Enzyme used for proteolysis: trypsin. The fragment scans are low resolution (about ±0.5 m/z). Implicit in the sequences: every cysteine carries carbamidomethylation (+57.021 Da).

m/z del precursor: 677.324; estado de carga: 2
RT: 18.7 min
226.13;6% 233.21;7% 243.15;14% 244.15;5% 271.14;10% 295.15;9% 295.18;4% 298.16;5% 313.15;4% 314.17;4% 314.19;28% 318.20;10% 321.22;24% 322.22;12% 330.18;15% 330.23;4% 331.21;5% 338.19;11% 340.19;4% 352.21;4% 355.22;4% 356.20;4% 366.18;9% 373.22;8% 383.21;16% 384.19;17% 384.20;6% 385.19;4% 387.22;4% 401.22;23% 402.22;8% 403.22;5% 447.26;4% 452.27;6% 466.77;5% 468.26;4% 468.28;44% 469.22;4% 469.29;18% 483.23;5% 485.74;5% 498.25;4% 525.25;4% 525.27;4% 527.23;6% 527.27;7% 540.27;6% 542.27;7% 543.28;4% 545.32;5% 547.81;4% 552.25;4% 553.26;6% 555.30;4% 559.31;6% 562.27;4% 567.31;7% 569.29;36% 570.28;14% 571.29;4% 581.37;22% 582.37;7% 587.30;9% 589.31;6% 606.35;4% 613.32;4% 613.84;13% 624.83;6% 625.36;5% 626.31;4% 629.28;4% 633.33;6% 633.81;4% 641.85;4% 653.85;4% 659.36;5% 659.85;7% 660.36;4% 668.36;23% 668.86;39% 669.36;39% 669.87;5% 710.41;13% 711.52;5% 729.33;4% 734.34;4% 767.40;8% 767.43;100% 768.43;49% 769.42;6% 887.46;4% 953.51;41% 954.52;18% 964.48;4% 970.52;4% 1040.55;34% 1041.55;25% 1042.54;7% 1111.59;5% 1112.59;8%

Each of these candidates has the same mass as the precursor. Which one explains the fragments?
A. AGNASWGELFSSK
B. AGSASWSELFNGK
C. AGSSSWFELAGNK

Result: A, AGNASWGELFSSK. The number of matched b and y ions is 16 for A, 4 for B and 6 for C.

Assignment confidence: 99%
Interpreted peaks: [(226.13, "b3-17"), (243.15, "b3"), (314.19, "b4"), (321.22, "y3"), (373.22, "a5"), (383.21, "b5-18"), (384.19, "b5-17"), (401.22, "b5"), (402.22, "b5 iso1"), (468.28, "y4"), (469.22, "y4 iso1"), (559.31, "a6"), (569.29, "b6-18"), (581.37, "y5"), (582.37, "y5 iso1"), (587.30, "b6"), (668.36, "precursor-18^2+"), (710.41, "y6"), (711.52, "y6 iso1"), (767.43, "y7"), (768.43, "y7 iso1"), (953.51, "y8"), (954.52, "y8 iso1"), (1040.55, "y9"), (1041.55, "y9 iso1"), (1111.59, "y10")]